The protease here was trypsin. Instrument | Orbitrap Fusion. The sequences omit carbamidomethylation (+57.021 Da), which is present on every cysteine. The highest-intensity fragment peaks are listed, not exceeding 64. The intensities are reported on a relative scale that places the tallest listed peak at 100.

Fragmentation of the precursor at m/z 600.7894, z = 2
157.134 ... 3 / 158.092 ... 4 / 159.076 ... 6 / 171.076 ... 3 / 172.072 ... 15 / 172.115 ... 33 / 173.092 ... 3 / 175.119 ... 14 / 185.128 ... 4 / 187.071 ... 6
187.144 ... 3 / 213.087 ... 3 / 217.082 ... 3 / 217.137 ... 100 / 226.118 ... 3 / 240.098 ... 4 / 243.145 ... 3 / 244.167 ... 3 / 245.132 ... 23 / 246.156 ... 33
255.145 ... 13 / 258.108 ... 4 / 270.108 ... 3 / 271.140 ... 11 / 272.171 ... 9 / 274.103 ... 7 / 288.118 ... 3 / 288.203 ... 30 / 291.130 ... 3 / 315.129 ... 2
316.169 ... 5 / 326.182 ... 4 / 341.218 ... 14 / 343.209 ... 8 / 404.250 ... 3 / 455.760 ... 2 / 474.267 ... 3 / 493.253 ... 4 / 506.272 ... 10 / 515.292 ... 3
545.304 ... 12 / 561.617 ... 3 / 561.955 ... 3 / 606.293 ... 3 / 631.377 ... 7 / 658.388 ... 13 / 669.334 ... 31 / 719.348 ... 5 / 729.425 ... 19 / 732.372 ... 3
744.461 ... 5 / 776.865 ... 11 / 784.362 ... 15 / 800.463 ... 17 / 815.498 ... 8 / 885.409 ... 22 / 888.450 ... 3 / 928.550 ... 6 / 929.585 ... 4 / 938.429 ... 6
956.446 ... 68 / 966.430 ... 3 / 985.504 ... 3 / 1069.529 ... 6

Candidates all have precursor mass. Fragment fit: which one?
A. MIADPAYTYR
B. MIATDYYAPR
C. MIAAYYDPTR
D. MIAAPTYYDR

B
Match counts for b and y ions: 6 for A, 11 for B, 6 for C and 6 for D.

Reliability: confident, 99%
Peak labels:
int. IA-CO 157.134
y1-NH3 158.092
int. AT 173.092
y1 175.119
int. IA 185.128
int. TD 217.082
a2 217.137
b2 245.132
y2-NH3 255.145
int. ATD-H2O 270.108
y2 272.171
int. ATD 288.118
b3 316.169
y3-NH3 326.182
y3 343.209
y4 506.272
y5 669.334
y6 784.362
y7 885.409
y8-H2O 938.429
y8 956.446
y9 1069.529
Probably mixed in: SGEQAALAADLR, 2+, precursor 601.31. Ions: b3 274.103, y2 288.203, y4 474.267, y5 545.304, y6 658.388, y7 729.425, y8 800.463